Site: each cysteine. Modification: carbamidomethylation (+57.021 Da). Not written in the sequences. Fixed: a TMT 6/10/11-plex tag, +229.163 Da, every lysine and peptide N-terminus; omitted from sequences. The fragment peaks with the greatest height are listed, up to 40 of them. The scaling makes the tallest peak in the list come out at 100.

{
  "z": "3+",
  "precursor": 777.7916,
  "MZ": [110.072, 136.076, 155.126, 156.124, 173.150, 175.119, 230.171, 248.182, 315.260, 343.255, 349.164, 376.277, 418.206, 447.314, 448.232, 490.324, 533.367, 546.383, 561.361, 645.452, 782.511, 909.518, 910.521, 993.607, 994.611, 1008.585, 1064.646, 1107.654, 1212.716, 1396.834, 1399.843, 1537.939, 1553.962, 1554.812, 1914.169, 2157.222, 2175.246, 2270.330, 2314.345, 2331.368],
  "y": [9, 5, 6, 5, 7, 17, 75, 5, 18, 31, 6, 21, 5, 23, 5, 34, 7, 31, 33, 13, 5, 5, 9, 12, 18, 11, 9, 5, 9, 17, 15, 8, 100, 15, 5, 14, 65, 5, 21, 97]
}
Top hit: ANLEKAKQTLENER (60%) or another sequence or form (40%)
What each peak is: 175.119 -> y(1), 418.206 -> y(3), 1914.169 -> b(11), 2157.222 -> b(13), 1553.962 -> b(8)-NH3, 2331.368 -> p, 230.171 -> tag ion

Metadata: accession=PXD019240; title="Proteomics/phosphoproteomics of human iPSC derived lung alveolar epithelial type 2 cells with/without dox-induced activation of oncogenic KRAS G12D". Species of origin: Homo sapiens. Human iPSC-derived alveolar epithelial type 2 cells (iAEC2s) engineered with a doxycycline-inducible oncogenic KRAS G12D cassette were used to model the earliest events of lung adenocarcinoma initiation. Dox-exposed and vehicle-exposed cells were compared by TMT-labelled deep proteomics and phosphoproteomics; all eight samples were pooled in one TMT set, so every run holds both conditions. Sample conditions: strain: iPSC line with NKX2-1 GFP and SFTPC tdTomato reporters; material: iPSC-derived alveolar epithelial type 2 cells; genotype: doxycycline-inducible KRAS G12D in AAVS1; extract: whole proteome; tmt mix: doxycycline vs vehicle. The sample was digested using trypsin. The peptides were measured on Q Exactive HF-X. Charge deconvolution was applied to those fragments whose charge was readable.